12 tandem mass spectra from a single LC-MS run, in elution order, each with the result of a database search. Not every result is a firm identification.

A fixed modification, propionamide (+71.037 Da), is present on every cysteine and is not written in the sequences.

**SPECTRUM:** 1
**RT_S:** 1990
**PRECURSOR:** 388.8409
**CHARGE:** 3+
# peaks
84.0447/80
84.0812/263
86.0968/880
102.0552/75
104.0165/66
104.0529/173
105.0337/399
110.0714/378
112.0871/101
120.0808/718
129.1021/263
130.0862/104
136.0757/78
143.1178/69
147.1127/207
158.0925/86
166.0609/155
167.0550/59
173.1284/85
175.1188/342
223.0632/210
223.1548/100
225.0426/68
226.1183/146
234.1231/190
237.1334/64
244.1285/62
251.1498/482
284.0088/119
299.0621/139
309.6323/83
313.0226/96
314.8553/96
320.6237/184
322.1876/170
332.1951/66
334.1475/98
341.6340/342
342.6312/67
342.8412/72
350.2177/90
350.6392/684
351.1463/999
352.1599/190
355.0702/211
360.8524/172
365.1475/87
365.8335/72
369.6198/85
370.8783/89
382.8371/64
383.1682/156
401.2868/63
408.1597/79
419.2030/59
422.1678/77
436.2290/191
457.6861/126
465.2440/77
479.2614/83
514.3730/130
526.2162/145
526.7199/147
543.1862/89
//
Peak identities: y8+++ at 351.1463; imm(L/I) at 86.0968; imm(F) at 120.0808; y5++ at 350.6392; b2 at 251.1498; imm(H) at 110.0714; y5-H2O++ at 341.6340; y1 at 175.1188; y3 at 436.2290; int(HVD) at 352.1599; y2 at 322.1876; parent-NH3+++ at 383.1682; y8++ M+1 at 526.7199; y8++ at 526.2162; y7++ at 457.6861; imm(R-NH3) at 112.0871; a2 at 223.1548; b3 at 350.2177; b6++ at 365.1475; y1-NH3 at 158.0925; b4 at 465.2440; b7++ at 422.1678; int(HV) at 237.1334; parent-H2O+++ at 382.8371; y3-NH3 at 419.2030
Assignment: LHVDPENFR with a calcium ion in place of two protons (+37.947 Da); the site is not settled (90%)

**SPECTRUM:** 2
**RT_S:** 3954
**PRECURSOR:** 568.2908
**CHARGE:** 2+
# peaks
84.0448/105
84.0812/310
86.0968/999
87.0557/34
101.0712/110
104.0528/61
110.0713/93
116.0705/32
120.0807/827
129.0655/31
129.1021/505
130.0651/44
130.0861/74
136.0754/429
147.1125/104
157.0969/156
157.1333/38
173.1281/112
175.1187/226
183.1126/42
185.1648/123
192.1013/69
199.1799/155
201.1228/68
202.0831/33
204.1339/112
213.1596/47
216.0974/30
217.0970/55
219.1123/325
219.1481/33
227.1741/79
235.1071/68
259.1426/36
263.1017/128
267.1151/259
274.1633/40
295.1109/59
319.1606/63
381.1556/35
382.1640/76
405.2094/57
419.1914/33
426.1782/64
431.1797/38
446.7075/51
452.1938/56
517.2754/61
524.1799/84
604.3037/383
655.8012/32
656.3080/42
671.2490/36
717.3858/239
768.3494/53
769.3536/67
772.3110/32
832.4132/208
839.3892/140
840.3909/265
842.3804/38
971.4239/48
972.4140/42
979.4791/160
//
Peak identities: imm(L/I) at 86.0968; imm(F) at 120.0807; a2 at 129.1021; y5 at 604.3037; y6 at 717.3858; y1 at 175.1187; y7 at 832.4132; y8 at 979.4791; b2 at 157.0969; int(FD) at 263.1017; int(IS-CO) at 173.1281; int(FD-CO) at 235.1071; int(IS) at 201.1228; y4 at 517.2754; int(IS-H2O) at 183.1126; imm(N) at 87.0557; b4 at 419.1914; int(SN) at 202.0831
Assignment: GVFDISNLDR (99%)
Cleavages seen: 6 of 9; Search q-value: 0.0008; Termini: one end was not made by the enzyme

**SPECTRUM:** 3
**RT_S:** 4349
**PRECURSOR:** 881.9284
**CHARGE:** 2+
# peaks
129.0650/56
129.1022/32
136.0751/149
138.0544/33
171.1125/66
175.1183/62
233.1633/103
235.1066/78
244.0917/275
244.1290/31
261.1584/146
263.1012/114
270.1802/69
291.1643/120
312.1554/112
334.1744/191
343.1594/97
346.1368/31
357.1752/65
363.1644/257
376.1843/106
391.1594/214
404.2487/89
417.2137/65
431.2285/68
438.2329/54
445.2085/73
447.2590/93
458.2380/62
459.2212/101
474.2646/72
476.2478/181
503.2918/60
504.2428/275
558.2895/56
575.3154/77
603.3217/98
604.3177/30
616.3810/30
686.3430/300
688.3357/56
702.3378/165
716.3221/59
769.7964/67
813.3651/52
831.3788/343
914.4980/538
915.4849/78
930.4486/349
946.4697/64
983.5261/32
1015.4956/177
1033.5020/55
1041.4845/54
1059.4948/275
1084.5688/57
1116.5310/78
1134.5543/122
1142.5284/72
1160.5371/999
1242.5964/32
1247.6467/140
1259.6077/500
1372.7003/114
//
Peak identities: y12 at 1160.5371; y13 at 1259.6077; y10 at 930.4486; y9 at 831.3788; b7-H2O at 686.3430; b5 at 504.2428; b3 at 244.0917; y11 at 1059.4948; a4 at 363.1644; b4 at 391.1594; a5 at 476.2478; y8 at 702.3378; int(FL) at 261.1584; y3 at 291.1643; y14 at 1372.7003; int(DF) at 263.1012; int(DFL) at 376.1843; int(FL-CO) at 233.1633; y4 at 404.2487; int(DF-CO) at 235.1066; y12-H2O at 1142.5284; int(LG) at 171.1125; b2 at 129.0650; y11-H2O at 1041.4845; y9-H2O at 813.3651; y1-H2O at 129.1022
Assignment: GADFLVTEVEN(-17.03)GGSLGSK (70%)

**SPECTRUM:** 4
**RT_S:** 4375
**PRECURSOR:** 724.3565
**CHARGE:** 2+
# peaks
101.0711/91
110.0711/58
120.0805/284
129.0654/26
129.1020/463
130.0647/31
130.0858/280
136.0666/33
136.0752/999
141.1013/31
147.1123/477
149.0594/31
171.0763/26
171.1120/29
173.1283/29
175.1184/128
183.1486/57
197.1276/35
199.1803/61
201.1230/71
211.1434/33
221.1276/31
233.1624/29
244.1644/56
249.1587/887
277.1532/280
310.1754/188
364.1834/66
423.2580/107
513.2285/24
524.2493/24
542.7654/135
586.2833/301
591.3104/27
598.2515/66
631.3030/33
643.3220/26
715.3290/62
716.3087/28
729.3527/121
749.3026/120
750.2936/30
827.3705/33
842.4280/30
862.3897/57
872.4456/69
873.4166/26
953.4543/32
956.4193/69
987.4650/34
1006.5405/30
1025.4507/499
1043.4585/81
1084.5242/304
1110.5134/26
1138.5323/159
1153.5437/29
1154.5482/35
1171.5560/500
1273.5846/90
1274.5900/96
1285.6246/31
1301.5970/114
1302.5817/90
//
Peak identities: imm(Y) at 136.0752; a2 at 249.1587; y10 at 1171.5560; b9 at 1025.4507; y1 at 147.1123; y1-H2O at 129.1020; y9 at 1084.5242; y10++ at 586.2833; y1-NH3 at 130.0858; b2 at 277.1532; y2 at 310.1754; b10 at 1138.5323; y9++ at 542.7654; b11 at 1301.5970; y3 at 423.2580; imm(Q) at 101.0711; int(IS) at 201.1230; y7 at 872.4456; b3 at 364.1834; y10-H2O M+1 at 1154.5482; y8 at 987.4650; y5 at 631.3030; y10-H2O at 1153.5437; int(IS-CO) at 173.1283
Assignment: YISPDQLADLYK, carrying a sodium ion in place of a proton (+21.982 Da) at an undetermined site (90%)

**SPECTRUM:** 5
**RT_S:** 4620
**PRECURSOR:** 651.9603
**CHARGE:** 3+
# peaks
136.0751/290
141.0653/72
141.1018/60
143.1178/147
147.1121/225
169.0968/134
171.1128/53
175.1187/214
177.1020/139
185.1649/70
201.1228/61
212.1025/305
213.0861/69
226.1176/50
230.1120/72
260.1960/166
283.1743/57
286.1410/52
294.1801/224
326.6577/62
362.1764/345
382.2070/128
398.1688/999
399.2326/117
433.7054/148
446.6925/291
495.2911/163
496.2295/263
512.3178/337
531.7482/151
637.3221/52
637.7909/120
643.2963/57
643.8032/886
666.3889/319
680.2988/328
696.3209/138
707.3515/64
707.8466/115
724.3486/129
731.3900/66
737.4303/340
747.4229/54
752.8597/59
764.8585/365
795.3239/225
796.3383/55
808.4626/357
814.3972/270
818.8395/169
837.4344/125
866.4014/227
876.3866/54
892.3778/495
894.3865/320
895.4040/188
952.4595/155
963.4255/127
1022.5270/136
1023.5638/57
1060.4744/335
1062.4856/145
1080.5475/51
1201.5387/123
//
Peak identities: y7++ at 398.1688; y8 at 892.3778; y10 at 1060.4744; y6 at 680.2988; b9 at 894.3865; int(GPG) at 212.1025; y8++ at 446.6925; y17-H2O++ at 866.4014; b8 at 795.3239; y1 at 175.1187; y16++ at 818.8395; b11 at 1062.4856; a2 at 177.1020; y9 at 963.4255; b9-H2O at 876.3866
Assignment: GFIGPGIDVPAPDMSTGER plus a calcium ion in place of two protons (+37.947 Da), site not determined (40%)

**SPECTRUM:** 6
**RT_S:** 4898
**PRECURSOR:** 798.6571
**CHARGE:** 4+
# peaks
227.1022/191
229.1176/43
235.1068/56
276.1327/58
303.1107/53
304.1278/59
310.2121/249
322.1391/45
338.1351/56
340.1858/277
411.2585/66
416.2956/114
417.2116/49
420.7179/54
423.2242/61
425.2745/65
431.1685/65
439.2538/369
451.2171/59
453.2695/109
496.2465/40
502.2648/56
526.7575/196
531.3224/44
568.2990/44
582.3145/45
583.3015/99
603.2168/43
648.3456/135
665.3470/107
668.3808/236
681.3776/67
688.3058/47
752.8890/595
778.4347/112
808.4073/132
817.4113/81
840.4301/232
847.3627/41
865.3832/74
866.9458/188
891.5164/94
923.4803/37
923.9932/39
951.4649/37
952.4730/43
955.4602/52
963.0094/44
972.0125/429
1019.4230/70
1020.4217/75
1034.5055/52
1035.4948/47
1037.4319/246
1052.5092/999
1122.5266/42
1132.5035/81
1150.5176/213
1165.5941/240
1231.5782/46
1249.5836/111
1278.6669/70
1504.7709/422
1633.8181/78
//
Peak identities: y9 at 1052.5092; y13++ at 752.8890; y17++ at 972.0125; y13 at 1504.7709; int(PIVE) at 439.2538; int(PEI) at 340.1858; int(IVP) at 310.2121; b9 at 1037.4319; y10 at 1165.5941; y5 at 668.3808; y7 at 840.4301; b10 at 1150.5176; y9++ at 526.7575; int(EP) at 227.1022; y15++ at 866.9458; y17+++ at 648.3456; y14-H2O++ at 808.4073; y3 at 416.2956; b11 at 1249.5836; int(PEIL) at 453.2695; int(PIVEPE) at 665.3470; y10++ at 583.3015; y14++ at 817.4113; b10-H2O at 1132.5035; y14 at 1633.8181; b9-H2O M+1 at 1020.4217; b7 at 865.3832; b9-H2O at 1019.4230; y11 at 1278.6669; int(CQQ) at 431.1685; b3-H2O at 304.1278; y13+++ at 502.2648; b2 at 235.1068; y7++ at 420.7179; int(CQ) at 303.1107; y9-H2O at 1034.5055; y8 at 955.4602; b4-H2O at 417.2116; b11-H2O at 1231.5782; b3 at 322.1391; y4 at 531.3224; y17-H2O++ at 963.0094; int(VE) at 229.1176; a10 at 1122.5266; y16++ at 923.4803
Assignment: YASICQQN(+0.98)GIVPIVEPEILPDGDHDLKR (95%)
Cleavages seen: 18 of 27; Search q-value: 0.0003

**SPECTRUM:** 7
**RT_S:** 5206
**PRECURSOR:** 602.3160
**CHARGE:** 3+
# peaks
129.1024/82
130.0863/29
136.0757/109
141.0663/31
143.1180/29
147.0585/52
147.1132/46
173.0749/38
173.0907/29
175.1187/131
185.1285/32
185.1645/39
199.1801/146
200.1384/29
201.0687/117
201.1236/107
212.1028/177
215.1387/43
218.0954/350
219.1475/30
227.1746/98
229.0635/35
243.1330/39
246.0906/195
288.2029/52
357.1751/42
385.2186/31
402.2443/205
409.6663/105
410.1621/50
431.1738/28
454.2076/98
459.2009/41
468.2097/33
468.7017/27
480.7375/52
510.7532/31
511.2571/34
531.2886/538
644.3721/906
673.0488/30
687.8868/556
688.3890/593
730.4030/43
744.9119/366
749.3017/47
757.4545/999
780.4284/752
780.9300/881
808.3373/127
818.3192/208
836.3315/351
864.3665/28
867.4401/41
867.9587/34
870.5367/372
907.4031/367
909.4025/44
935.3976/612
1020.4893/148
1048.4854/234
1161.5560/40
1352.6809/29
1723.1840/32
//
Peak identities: nothing assigned
Assignment: unknown

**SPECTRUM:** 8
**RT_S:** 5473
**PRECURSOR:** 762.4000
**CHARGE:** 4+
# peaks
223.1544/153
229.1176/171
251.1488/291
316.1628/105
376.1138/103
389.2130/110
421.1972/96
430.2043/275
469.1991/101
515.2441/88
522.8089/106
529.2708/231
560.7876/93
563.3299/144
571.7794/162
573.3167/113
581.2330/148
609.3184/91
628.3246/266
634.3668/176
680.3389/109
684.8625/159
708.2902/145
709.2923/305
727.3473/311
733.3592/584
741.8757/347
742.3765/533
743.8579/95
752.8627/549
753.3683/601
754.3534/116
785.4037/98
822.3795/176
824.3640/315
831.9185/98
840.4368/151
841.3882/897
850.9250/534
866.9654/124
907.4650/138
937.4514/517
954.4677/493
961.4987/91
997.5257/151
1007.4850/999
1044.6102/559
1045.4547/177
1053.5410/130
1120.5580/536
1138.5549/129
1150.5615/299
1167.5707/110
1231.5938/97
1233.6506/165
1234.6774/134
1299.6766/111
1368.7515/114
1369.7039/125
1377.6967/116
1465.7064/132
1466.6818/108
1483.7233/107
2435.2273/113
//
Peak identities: nothing assigned
Assignment: not identified

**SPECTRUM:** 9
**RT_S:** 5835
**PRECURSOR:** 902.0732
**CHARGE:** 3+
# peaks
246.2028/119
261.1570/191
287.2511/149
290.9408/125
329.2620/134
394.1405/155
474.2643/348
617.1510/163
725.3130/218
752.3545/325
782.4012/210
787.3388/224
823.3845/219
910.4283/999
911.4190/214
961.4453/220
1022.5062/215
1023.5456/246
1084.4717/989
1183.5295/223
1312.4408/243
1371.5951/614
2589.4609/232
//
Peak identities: y8 at 910.4283; y9 at 1084.4717; y12 at 1371.5951; y4 at 474.2643; y6 at 752.3545; y10 at 1183.5295; y7 at 823.3845; b6-NH3 at 725.3130; y2 at 261.1570
Assignment: YTNLSYIGEGAYGMVCSAYDNVNK as its M+1 isotope (75%); or YTN(+0.98)LSYIGEGAYGMVCSAYDNVNK (15%)

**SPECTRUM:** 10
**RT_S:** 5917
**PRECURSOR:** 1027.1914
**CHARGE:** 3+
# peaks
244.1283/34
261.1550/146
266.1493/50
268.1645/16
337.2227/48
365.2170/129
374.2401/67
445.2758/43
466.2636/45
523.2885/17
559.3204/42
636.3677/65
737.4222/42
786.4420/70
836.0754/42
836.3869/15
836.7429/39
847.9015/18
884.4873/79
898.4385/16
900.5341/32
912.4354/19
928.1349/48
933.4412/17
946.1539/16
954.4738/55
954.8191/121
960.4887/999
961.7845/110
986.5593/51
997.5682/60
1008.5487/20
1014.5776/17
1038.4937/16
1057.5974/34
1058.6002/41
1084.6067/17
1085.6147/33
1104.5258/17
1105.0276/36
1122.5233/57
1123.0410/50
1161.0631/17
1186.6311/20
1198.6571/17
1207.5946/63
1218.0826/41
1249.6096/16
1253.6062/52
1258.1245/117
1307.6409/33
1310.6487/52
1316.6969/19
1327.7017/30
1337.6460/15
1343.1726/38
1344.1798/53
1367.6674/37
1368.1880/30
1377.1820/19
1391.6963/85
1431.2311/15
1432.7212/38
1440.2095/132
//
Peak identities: y28+++ at 960.4887; y2 at 261.1550; y28++ at 1440.2095; int(VPPA) at 365.2170; y24++ at 1258.1245; y27++ at 1391.6963; y7 at 786.4420; y3 at 374.2401; y23++ at 1207.5946; y21++ at 1122.5233; y9 at 986.5593; int(PPA) at 266.1493; y27+++ at 928.1349; b5 at 466.2636; y4 at 445.2758; y5 at 559.3204; y10 M+1 at 1058.6002; y26++ at 1343.1726; y2-NH3 at 244.1283; y10 at 1057.5974; y25++ at 1307.6409; y11 at 1186.6311; int(PPAVTG) at 523.2885; y18-NH3++ at 933.4412; b11 at 1084.6067; y24-NH3++ at 1249.6096; int(PAV) at 268.1645; y17++ at 898.4385; y12 at 1337.6460; y28-H2O++ at 1431.2311
Assignment: TVPPAVTGITFLSGGQSEEEASINLNAINK with a sodium ion in place of a proton (+21.982 Da) (unlocalised) (90%)

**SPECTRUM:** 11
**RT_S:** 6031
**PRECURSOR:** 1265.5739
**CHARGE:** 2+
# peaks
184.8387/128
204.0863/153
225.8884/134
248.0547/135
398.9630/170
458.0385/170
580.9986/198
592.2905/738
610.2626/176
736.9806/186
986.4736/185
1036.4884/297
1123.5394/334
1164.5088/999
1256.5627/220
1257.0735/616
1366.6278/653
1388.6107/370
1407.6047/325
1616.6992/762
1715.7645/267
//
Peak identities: b12 at 1164.5088; y15 at 1616.6992; y6 at 592.2905; y13 at 1366.6278; parent-NH3++ at 1257.0735; y10 at 1123.5394; b15 at 1407.6047; y16 at 1715.7645; parent-H2O++ at 1256.5627; y19++ at 986.4736
Assignment: AEGSDVANAVLDGADCIMLSGETAK with a sodium ion in place of a proton (+21.982 Da) (unlocalised) (40%)

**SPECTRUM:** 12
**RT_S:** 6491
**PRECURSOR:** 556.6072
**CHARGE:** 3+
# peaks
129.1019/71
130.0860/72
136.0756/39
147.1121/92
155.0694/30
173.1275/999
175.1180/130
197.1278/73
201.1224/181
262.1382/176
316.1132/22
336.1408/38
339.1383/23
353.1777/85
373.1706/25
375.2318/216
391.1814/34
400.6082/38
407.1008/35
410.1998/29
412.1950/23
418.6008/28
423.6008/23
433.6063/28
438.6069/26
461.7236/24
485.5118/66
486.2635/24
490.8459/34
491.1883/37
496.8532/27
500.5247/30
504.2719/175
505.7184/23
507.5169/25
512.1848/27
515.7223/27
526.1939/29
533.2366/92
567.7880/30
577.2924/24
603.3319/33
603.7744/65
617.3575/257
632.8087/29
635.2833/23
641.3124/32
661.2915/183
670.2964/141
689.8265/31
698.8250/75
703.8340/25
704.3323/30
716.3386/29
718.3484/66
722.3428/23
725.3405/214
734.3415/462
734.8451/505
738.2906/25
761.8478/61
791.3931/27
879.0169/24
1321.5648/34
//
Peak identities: a2 at 173.1275; y13++ M+1 at 734.8451; y13++ at 734.3415; y13-H2O++ at 725.3405; b2 at 201.1224; y2 at 262.1382; y1 at 147.1121; y12++ at 698.8250; y1-NH3 at 130.0860; y1-H2O at 129.1019; y3 at 391.1814; y5 at 603.3319; y11++ at 641.3124; y12-H2O++ at 689.8265; y3-H2O at 373.1706; b7 at 738.2906
Assignment: SLADELALVDVLEDK and a calcium ion in place of two protons (+37.947 Da), position not fixed by the fragments (90%)

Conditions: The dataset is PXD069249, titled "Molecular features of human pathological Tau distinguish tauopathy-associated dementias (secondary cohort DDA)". The biological source of the sample is Homo sapiens. Pathological Tau was isolated from post-mortem brain tissue of people with different tauopathies to find disease-specific molecular features. This subset compares progressive supranuclear palsy, corticobasal degeneration and Pick's disease in one brain region (Brodmann area 39). The sample: material: brain tissue, Brodmann area 39; extract: sarkosyl-insoluble fraction; clinical group: Pick's disease. Proteolytic enzyme: trypsin. The instrument was Q Exactive HF, and the fragmentation method was HCD.